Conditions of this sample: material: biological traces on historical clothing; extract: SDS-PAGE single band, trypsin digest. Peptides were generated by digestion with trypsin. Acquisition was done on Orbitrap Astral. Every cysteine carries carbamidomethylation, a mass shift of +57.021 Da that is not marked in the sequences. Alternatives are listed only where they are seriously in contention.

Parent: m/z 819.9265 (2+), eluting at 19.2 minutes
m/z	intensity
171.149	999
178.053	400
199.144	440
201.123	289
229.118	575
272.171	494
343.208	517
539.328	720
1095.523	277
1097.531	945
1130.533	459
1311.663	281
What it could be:
* VEVTISNDNQPVAPR (high, 90%)
Chemical formula: C69H115N21O25
Calculated mass: 1637.8373 Da
Explained intensity: 60%
Bond coverage: 6 of 14
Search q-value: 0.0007
Precursor neutral mass: 1637.838 Da
Residues the ladder does not order: V1-E2, T4-I5, S6-Q10, P11-V12, P14-R15
Assigned peaks: 201.123 a2; 229.118 b2; 272.171 y2; 343.208 y3; 539.328 y5; 1097.531 y10; 1311.663 y12